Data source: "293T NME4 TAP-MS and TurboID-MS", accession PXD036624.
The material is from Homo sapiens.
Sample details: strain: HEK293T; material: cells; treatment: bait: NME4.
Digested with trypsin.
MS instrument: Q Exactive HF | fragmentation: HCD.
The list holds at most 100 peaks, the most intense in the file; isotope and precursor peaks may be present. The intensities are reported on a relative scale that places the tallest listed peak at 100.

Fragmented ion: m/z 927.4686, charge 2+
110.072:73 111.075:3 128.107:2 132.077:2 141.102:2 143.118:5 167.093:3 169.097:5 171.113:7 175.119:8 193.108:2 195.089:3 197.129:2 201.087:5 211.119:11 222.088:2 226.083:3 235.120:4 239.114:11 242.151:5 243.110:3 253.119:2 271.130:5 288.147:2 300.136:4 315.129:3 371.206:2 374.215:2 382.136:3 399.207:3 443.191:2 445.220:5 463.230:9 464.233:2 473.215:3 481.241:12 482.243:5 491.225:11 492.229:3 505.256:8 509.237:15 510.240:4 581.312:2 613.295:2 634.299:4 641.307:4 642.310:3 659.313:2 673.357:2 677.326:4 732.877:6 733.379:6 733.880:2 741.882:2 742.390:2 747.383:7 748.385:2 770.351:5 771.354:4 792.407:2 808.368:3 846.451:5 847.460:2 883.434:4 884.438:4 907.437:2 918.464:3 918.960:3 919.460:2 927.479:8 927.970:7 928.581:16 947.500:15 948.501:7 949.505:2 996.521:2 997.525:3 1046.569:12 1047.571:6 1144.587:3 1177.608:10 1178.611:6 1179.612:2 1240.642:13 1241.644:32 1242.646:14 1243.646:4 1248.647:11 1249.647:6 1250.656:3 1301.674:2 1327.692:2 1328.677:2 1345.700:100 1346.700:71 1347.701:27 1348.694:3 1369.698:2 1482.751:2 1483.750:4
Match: (ac)-LDTHPAMVTVLEMGAAR
ID confidence: 85%
Modifications: acetylation on the N-terminus | Precursor error: +2.8 ppm | Intensity explained: 73% | Protein match: Heat shock protein 75 kDa, mitochondrial (TRAP1, Q12931) | Taxon: Homo sapiens | Neutral mass: 1852.923 Da | Order not shown by the fragments: L1-D2, G14-A16
Peaks accounted for:
y13 1345.70
H immonium 110.07
y13 iso1 1346.70
y13 iso2 1347.70
y9 947.50
b4 509.24
y10 1046.57
a4 481.24
internal TH 239.11
b4-H2O 491.23
internal TH-CO 211.12
y12 1248.65
y11 1177.61
y5 505.26
y1 175.12
y9 iso1 948.50
y7 747.38
y14-H2O²⁺ 732.88
y12 iso1 1249.65
y10 iso1 1047.57
y11 iso1 1178.61
y14-H2O²⁺ iso1 733.38
b2 271.13
y8 846.45
b8-H2O²⁺ 445.22
a4 iso1 482.24
internal PA 169.10
internal PAM 300.14
internal HP 235.12
b6 677.33
y6 634.30
b4 iso1 510.24
b7 808.37
precursor-H2O²⁺ 918.46
precursor-H2O²⁺ iso1 918.96
H immonium iso1 111.08
y13 iso3 1348.69
b4-H2O iso1 492.23
internal PAMV 399.21
y12 iso2 1250.66
y13-NH3 1328.68
y11 iso2 1179.61
y4 374.22
y14-H2O²⁺ iso2 733.88
a1 128.11
y8 iso1 847.46
y14 1482.75
y7 iso1 748.39
b2-H2O 253.12
y14²⁺ iso1 742.39
y14²⁺ 741.88
y13-H2O 1327.69
y13²⁺ 673.36
y15²⁺ 792.41
precursor-H2O²⁺ iso2 919.46
internal PA-CO 141.10
y9 iso2 949.51
b6-H2O 659.31
b8 907.44